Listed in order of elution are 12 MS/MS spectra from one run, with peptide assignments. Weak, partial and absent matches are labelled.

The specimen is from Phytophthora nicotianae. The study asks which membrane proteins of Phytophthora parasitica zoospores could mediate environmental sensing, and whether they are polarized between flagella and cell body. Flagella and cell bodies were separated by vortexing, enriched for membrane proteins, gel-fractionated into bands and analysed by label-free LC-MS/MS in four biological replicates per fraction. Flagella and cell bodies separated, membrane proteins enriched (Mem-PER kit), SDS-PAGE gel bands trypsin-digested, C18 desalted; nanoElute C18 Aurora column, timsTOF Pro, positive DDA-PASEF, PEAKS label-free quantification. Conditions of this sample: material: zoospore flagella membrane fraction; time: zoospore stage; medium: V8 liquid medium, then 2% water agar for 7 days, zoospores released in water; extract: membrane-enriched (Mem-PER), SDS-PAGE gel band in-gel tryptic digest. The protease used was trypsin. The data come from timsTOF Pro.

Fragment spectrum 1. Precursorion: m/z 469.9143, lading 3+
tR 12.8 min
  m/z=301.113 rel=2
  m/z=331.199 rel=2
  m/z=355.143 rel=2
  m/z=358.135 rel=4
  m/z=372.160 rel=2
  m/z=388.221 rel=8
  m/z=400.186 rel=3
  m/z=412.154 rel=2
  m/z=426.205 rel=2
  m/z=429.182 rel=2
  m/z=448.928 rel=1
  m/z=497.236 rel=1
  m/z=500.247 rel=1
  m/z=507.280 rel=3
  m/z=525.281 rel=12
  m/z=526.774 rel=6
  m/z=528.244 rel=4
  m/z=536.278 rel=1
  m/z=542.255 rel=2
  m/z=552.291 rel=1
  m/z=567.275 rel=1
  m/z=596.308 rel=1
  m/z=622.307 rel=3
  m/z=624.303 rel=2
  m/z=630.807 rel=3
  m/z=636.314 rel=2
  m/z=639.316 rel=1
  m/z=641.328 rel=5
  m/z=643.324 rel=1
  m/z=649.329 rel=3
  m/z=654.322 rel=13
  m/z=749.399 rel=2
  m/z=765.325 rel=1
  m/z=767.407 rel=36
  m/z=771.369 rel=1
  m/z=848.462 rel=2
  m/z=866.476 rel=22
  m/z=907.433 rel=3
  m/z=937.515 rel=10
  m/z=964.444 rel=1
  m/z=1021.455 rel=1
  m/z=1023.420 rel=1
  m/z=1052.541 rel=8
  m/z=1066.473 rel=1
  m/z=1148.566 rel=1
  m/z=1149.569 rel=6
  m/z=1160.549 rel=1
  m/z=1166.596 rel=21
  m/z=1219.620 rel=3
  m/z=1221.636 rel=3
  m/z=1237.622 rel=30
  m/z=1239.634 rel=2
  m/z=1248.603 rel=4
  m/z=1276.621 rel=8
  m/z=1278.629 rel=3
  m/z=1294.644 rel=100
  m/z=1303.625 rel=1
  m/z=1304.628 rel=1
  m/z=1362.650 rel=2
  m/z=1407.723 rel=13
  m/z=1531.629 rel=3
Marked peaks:
- 301.11: int. AND
- 331.20: y3
- 358.14: int. GAND
- 388.22: y4
- 400.19: int. NDAV
- 525.28: y5
- 526.77: y10 2+
- 542.26: b6
- 622.31: b13-H2O 2+
- 624.30: b7-NH3
- 636.31: y6-H2O
- 639.32: y13-NH3 2+
- 641.33: b7
- 654.32: y6
- 749.40: y7-H2O
- 767.41: y7
- 848.46: y8-H2O
- 866.48: y8
- 937.52: y9
- 1052.54: y10
- 1148.57: y11-H2O
- 1219.62: y12-H2O
- 1237.62: y12
- 1294.64: y13
- 1407.72: precursor
Matches:
- LGANDAVLEHGPSK [very high, 99%]
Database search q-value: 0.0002

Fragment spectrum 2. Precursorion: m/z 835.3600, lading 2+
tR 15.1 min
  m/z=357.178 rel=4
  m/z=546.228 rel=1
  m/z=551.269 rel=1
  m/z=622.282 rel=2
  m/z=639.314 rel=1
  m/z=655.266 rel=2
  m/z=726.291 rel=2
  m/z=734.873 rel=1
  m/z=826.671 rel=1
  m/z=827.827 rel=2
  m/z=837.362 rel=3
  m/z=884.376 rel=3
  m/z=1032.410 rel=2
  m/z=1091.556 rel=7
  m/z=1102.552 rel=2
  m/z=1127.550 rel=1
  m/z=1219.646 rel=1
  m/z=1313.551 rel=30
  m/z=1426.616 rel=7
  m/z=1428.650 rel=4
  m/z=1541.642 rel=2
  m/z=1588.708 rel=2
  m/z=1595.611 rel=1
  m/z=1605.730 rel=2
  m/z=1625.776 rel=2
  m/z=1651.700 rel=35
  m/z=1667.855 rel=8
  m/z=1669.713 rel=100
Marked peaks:
- 357.18: b3
- 622.28: b6-NH3
- 639.31: b6
- 655.27: y5
- 726.29: y6
- 884.38: y8
- 1313.55: y12
- 1426.62: y13
- 1541.64: y14
- 1669.71: precursor
Matches:
- QDLPNAM[+15.9949]SAAEM[+31.9898]TDK [high, 85%]
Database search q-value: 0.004

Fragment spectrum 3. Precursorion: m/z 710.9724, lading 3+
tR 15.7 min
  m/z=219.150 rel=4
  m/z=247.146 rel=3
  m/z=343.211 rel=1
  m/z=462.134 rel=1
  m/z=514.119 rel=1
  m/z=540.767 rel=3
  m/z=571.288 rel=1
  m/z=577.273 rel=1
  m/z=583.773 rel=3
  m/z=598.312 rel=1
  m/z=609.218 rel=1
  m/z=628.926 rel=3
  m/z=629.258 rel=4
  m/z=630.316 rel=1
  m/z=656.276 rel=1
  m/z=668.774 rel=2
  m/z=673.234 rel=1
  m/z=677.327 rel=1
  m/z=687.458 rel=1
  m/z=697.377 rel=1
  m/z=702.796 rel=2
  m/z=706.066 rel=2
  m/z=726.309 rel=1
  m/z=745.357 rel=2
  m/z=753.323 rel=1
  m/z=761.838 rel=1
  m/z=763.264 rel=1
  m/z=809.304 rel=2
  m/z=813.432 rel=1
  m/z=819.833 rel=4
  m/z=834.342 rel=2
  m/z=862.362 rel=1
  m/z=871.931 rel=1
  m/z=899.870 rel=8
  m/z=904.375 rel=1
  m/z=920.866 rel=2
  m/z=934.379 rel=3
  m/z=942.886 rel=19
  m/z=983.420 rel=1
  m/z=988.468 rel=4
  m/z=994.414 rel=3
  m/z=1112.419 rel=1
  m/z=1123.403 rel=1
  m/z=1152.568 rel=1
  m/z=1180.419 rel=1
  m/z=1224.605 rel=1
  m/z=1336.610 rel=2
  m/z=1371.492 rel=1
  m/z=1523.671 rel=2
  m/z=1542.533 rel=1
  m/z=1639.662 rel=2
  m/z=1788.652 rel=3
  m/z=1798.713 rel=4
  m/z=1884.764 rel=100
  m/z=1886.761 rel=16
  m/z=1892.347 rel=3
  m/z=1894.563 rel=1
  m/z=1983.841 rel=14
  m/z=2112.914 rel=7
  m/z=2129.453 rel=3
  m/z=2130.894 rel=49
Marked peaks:
- 219.15: a2
- 247.15: b2
- 462.13: int. C[+57.0215]DAD
- 628.93: y17 3+
- 629.26: y17 3+ iso1
- 630.32: y6
- 726.31: y13 2+
- 753.32: y14-NH3 2+
- 761.84: y14 2+
- 934.38: y17-NH3 2+
- 942.89: y17 2+
- 983.42: y18-H2O 2+
- 988.47: y9
- 1336.61: y12
- 1788.65: b16
- 1884.76: y17
- 1983.84: y18
- 2130.89: precursor
Matches:
- FVSC[+57.0215]DADNAYKDDN[+0.9840]GDPVK [moderate, 80%]

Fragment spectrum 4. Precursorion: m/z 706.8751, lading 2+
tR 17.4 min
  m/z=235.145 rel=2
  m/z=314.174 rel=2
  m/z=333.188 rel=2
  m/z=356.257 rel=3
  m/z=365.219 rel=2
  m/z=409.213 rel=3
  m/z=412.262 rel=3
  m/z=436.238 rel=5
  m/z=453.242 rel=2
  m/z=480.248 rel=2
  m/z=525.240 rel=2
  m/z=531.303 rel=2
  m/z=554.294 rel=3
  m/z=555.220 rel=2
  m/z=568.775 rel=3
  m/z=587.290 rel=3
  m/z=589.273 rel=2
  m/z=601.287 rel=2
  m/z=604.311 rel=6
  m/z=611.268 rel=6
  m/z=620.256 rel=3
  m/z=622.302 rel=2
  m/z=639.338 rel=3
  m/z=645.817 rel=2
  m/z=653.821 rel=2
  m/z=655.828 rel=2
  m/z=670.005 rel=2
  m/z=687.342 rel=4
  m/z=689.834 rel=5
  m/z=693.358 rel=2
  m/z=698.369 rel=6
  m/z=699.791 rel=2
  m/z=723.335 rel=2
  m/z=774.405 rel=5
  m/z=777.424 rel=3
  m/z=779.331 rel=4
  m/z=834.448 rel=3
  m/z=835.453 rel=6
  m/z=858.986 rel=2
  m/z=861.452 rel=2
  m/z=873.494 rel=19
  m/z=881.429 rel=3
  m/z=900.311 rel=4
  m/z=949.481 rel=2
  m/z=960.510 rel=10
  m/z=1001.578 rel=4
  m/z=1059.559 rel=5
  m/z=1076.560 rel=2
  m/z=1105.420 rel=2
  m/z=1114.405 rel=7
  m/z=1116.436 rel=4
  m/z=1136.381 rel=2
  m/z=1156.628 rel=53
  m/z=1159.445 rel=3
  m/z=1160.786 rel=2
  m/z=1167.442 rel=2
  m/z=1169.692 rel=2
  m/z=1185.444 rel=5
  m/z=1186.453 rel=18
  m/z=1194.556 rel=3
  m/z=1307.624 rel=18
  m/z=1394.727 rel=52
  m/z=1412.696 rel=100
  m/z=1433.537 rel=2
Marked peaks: -
Matches: no confident match

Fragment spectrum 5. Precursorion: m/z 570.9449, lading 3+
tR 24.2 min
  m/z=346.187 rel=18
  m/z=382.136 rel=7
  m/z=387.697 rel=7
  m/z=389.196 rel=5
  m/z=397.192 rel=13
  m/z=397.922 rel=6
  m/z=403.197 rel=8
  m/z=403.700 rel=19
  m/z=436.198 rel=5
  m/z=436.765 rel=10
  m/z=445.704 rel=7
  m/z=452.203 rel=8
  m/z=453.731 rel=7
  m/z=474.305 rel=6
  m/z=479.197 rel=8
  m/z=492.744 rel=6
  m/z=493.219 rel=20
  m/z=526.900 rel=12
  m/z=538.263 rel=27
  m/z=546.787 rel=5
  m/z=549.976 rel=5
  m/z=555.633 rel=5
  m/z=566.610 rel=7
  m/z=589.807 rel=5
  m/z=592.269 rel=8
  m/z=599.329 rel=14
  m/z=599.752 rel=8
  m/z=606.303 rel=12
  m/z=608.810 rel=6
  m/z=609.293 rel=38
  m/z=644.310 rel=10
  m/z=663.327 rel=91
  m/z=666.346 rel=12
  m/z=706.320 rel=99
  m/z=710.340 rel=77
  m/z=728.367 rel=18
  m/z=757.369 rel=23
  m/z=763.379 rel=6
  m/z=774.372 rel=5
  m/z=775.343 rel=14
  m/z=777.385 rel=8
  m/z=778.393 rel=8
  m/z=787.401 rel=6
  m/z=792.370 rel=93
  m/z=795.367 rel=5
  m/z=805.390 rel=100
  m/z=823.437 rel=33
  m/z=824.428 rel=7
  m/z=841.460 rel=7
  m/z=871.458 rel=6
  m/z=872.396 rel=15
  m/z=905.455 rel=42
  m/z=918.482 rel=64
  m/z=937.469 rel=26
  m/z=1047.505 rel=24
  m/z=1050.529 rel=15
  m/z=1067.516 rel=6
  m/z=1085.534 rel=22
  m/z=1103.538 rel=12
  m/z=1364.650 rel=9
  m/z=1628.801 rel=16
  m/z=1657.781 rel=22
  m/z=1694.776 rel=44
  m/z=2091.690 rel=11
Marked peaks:
- 346.19: y3
- 382.14: int. HDE
- 403.20: b7 2+
- 403.70: b7 2+ iso1
- 493.22: y4
- 592.27: b5
- 599.33: y6-CH4SO
- 606.30: y5
- 663.33: y6
- 706.32: b6
- 728.37: y7-CH4SO
- 775.34: y7-NH3
- 792.37: y7
- 805.39: b7
- 841.46: y8-CH4SO
- 905.46: y8
- 918.48: b8
- 1047.51: b9
- 1364.65: b12
Matches:
- IHDEPNVLEGLM[+15.9949]GNR with an M+1 precursor [high, 90%]
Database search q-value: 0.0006

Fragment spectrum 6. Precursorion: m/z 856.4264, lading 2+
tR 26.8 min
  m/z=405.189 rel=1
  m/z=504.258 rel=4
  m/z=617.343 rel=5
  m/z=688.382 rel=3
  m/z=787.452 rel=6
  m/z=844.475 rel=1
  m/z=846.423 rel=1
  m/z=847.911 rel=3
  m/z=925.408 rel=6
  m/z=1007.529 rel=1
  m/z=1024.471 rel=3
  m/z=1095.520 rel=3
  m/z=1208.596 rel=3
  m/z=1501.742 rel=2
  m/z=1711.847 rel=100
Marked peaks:
- 405.19: b4
- 504.26: b5
- 617.34: b6
- 688.38: b7
- 787.45: b8
- 844.48: b9
- 847.91: precursor-NH3 2+
- 925.41: y9
- 1007.53: b10
- 1024.47: y10
- 1095.52: y11
- 1208.60: y12
- 1501.74: y15
- 1711.85: precursor
Matches:
- LD[-18.0106]HGVLAVGYGSDNGQK [high, 85%]
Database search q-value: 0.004

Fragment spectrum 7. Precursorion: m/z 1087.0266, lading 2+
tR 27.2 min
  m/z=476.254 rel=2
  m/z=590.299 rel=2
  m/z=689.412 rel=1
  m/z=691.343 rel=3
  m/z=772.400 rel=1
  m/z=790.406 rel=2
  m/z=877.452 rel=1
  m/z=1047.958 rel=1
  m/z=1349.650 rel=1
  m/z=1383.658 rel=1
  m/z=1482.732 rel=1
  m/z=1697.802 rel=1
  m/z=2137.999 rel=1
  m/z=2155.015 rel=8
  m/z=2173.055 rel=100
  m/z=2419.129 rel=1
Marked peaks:
- 476.25: b4
- 590.30: b5
- 691.34: b6
- 772.40: b7-H2O
- 790.41: b7
- 877.45: b8
- 1383.66: y12
- 1482.73: y13
- 1697.80: y15
- 2173.06: precursor
Matches:
- YAQLNTVSSSW[+31.9898]TDATLQQK [very low, 35%]

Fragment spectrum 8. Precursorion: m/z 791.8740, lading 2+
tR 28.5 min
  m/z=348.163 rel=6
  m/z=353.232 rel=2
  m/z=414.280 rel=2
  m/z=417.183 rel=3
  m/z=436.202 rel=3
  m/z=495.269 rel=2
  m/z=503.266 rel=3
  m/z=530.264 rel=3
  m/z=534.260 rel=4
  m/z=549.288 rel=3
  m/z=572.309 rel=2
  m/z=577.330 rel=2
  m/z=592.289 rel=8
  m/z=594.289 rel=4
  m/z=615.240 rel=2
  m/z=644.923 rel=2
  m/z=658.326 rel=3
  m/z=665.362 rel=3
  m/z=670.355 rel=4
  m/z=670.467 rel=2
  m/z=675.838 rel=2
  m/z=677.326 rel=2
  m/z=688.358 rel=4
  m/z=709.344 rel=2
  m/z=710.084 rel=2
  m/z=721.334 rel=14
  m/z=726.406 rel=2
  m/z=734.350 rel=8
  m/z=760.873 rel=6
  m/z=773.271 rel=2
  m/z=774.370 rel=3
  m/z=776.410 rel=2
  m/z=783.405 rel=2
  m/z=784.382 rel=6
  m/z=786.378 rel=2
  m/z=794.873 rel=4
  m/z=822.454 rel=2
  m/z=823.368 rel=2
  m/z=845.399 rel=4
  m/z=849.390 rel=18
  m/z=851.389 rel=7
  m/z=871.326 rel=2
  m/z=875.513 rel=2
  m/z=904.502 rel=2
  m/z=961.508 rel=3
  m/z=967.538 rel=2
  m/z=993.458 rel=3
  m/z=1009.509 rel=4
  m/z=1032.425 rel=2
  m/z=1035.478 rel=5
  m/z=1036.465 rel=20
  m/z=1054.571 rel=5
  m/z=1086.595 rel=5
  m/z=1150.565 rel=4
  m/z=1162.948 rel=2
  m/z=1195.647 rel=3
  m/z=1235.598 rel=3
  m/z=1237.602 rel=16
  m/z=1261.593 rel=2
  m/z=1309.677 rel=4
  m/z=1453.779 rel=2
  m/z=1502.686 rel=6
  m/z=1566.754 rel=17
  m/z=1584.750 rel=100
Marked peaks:
- 348.16: b3
- 417.18: b4-H2O
- 530.26: b5-H2O
- 592.29: y5
- 670.36: b6-CH4SO
- 709.34: y12-H2O 2+
- 721.33: y6
- 734.35: b6
- 845.40: b7-NH3
- 849.39: y7
- 1035.48: y8
- 1235.60: y10
Matches:
- M[+15.9949]SLSLWQQ[+0.9840]GTC[+57.0215]VR [moderate, 80%]

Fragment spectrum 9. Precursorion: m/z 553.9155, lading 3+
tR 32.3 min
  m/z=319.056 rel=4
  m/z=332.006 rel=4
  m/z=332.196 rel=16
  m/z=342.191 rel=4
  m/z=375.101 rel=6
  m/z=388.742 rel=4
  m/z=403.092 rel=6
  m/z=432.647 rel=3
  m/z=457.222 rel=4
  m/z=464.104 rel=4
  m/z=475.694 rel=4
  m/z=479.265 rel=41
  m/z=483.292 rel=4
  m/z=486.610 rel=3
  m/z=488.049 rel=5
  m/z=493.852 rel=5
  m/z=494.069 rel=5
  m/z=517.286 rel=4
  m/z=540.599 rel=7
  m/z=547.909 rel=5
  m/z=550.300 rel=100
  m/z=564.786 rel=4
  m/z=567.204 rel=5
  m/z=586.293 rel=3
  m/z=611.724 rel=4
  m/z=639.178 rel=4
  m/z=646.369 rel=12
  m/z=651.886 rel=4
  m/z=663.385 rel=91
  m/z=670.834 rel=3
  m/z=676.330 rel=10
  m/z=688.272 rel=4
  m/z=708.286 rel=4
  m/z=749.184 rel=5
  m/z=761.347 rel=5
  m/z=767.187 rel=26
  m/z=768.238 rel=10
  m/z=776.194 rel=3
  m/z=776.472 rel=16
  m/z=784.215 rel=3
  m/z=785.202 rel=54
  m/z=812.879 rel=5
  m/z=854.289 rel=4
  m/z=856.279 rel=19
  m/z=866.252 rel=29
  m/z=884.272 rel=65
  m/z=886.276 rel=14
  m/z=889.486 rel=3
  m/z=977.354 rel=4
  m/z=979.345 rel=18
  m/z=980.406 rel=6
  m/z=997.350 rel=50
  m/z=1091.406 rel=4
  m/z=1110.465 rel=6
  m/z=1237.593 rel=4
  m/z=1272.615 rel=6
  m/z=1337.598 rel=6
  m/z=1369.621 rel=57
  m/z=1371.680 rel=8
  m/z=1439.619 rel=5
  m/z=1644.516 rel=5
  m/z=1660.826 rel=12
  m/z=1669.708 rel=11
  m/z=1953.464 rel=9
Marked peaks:
- 332.20: y3
- 388.74: y7 2+
- 479.27: y4
- 547.91: precursor-H2O 3+
- 550.30: y5
- 646.37: y6-NH3
- 663.39: y6
- 767.19: b7-H2O
- 776.47: y7
- 785.20: b7
- 856.28: a8
- 866.25: b8-H2O
- 884.27: b8
- 979.35: b9-H2O
- 997.35: b9
Matches:
- EC[+57.0215]PSGDDVLLAFGQK, carrying an aluminium ion in place of three protons (+23.958 Da) at an undetermined site [low, 40%]

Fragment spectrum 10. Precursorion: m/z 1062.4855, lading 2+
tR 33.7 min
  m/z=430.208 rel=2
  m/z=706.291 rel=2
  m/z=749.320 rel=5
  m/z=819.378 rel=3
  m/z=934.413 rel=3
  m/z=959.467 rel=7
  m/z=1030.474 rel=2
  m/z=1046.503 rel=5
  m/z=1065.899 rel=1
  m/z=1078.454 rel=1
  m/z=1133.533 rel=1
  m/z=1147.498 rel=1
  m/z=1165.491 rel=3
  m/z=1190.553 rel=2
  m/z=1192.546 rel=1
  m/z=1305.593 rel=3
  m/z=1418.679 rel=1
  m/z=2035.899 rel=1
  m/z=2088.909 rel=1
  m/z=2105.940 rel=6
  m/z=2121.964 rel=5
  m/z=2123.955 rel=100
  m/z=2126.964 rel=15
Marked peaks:
- 430.21: b4
- 706.29: b6
- 749.32: y6
- 819.38: b7
- 934.41: b8
- 959.47: y8
- 1030.47: precursor-CH4SO 2+
- 1046.50: y9
- 1078.45: b10
- 1133.53: y10
- 1147.50: b11-H2O
- 1165.49: b11
- 1190.55: y11
- 1305.59: y12
- 1418.68: y13
- 2035.90: y18-NH3
- 2123.96: precursor
Matches:
- ANMLM[+15.9949]Q[+0.9840]LDGSSPIC[+57.0215]EDIGR [moderate, 65%]
- AN[+0.9840]MLM[+15.9949]QLDGSSPIC[+57.0215]EDIGR [very low, 15%]
- ANM[+15.9949]LMQ[+0.9840]LDGSSPIC[+57.0215]EDIGR [very low, 10%]
The doubt is over which residue is modified.

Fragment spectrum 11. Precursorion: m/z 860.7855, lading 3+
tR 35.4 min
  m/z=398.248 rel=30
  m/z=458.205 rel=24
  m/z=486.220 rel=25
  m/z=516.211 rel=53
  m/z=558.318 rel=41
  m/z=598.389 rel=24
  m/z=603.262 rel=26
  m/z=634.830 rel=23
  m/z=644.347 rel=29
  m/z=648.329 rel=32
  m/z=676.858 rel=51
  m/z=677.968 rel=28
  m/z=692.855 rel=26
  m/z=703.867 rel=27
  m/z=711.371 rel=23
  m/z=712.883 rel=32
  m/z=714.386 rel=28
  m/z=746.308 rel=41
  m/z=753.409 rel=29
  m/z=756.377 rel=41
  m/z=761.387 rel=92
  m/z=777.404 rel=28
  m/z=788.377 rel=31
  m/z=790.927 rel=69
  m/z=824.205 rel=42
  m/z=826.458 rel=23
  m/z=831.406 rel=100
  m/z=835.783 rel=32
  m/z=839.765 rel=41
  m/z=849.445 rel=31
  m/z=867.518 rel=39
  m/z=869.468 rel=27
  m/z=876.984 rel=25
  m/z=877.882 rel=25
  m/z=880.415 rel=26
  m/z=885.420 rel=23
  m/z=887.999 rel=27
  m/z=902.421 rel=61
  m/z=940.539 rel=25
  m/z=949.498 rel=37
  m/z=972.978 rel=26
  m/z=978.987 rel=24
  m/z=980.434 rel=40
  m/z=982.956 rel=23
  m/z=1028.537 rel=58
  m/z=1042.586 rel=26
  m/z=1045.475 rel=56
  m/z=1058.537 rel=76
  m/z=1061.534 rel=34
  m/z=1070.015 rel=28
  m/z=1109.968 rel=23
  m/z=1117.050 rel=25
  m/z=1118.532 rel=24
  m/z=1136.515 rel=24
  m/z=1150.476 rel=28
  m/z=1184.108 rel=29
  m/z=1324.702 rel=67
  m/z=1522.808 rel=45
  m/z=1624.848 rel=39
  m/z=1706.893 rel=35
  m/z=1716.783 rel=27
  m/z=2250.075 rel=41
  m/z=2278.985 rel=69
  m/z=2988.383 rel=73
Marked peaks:
- 703.87: y14-H2O 2+
- 712.88: y14 2+
- 756.38: b8
- 777.40: y15 2+
- 831.41: y7
- 869.47: b9
- 885.42: y8-NH3
- 902.42: y8
- 1058.54: y10
- 1522.81: b16
- 1624.85: y16
Matches:
- TDAGLVQAISAQ[+0.9840]PVAVGVAADNPTWK [low, 60%]

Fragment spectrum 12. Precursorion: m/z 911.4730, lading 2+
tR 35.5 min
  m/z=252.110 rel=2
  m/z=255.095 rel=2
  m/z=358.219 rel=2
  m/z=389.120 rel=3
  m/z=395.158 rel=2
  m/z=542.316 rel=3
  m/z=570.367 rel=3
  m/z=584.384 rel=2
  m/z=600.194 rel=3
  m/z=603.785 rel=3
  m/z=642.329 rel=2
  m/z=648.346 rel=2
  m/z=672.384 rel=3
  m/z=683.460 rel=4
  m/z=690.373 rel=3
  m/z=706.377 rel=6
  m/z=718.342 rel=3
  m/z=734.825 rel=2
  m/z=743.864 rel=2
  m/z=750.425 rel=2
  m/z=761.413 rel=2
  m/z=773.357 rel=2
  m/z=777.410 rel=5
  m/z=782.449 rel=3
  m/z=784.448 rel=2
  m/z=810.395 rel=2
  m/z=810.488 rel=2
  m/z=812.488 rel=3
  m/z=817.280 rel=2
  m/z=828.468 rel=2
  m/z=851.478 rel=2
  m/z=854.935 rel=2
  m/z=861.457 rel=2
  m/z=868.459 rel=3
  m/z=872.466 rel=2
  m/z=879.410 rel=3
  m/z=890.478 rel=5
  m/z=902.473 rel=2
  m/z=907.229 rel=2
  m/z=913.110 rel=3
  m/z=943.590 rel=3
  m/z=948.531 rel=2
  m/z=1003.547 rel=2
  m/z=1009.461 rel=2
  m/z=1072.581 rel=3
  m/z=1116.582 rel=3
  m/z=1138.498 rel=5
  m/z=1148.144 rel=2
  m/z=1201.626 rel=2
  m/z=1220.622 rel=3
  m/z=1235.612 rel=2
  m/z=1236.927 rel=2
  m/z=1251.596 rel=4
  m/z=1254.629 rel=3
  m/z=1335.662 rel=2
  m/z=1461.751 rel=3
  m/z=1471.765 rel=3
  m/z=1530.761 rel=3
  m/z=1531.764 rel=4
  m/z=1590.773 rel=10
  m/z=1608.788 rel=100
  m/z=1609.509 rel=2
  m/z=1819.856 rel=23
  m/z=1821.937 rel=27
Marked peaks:
- 570.37: b5
- 683.46: b6
- 812.49: b7
- 902.47: precursor-NH3 2+
- 1009.46: y9
- 1138.50: y10
- 1251.60: y11
- 1590.77: y14-H2O
- 1608.79: y14
Matches:
- LVPFILEEGGDEFVEK with an M+1 precursor [low, 40%]